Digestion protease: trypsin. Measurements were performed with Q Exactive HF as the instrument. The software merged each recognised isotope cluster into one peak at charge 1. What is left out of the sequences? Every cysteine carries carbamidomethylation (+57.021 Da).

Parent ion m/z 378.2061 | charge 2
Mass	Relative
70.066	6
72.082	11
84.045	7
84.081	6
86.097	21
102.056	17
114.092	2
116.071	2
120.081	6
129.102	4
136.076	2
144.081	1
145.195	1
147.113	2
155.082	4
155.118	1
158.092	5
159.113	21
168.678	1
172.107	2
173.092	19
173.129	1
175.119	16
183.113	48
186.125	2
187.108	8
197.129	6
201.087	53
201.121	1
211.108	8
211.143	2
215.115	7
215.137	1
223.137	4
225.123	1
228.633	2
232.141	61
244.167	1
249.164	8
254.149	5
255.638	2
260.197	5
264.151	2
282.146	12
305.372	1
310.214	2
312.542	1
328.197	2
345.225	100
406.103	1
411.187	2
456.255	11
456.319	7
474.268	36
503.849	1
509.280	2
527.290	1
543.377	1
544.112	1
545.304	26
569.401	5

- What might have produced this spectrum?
  [-17.0265]-QVAELGR (very strong)

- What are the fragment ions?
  [(175.119, "y1"), (232.141, "y2"), (345.225, "y3"), (474.268, "y4"), (545.304, "y5"), (211.108, "b2"), (282.146, "b3"), (411.187, "b4"), (158.092, "y1-NH3"), (215.115, "y2-NH3"), (328.197, "y3-NH3"), (456.255, "y4-H2O"), (228.633, "y4-H2O(2+)"), (527.290, "y5-H2O"), (264.151, "y5-H2O(2+)"), (84.045, "a1"), (183.113, "a2"), (254.149, "a3"), (173.092, "int(AE-CO)"), (201.087, "int(AE)"), (72.082, "imm(V)"), (86.097, "imm(L/I)"), (102.056, "imm(E)")]